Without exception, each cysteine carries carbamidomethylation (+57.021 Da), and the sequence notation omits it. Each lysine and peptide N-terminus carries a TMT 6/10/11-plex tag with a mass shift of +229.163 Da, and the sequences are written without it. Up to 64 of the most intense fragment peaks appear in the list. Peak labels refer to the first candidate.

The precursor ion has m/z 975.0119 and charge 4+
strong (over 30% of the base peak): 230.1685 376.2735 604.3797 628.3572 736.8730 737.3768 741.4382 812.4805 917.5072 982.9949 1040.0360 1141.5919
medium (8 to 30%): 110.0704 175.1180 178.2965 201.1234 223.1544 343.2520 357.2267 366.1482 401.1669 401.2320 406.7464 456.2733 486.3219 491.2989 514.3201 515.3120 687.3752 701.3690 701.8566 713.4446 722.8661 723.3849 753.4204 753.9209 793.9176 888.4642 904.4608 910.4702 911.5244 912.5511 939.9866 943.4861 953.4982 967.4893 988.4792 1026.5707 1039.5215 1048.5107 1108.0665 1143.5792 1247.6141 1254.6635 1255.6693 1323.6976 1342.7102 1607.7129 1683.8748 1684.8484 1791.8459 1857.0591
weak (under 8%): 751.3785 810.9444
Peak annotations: 110.07 [imm H]; 201.12 [int(IS)]; 230.17 [intact tag]; 366.15 [int(NNH)]; 376.27 [y1+]; 401.17 [int(AVDD)]; 401.23 [b2+]; 486.32 [a3+]; 491.30 [y2+]; 514.32 [b3+]; 604.38 [y3+]; 628.36 [b5+]; 713.44 [a6+]; 741.44 [b6+]; 753.42 [y9++]; 753.92 [y9++ isotope]; 812.48 [b7+]; 910.47 [b16++]; 917.51 [y6+]; 982.99 [y13++]; 1026.57 [b9+]; 1108.07 [y15++]; 1141.59 [b10+]; 1323.70 [b12-H2O+]
Peptide: GNLGGIAVDDISINNHISQEDCAKPTDLDK, probability 99%
Mods: only the fixed ones
Elemental formula: C157[13C]12H277N42[15N]3O57S
Calculated monoisotopic mass: 3896.0194 Da
Precursor error: -0.2 ppm
Measured neutral mass: 3896.018 Da

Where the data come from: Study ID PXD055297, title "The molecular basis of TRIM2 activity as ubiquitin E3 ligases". The study covers Homo sapiens and Mus musculus. The sample: method: TMT isobaric labelling, high pH reversed-phase fractionation, nanoLC-MS/MS DDA; fraction: fraction 11. For digestion, trypsin was used. Fragmentation | HCD.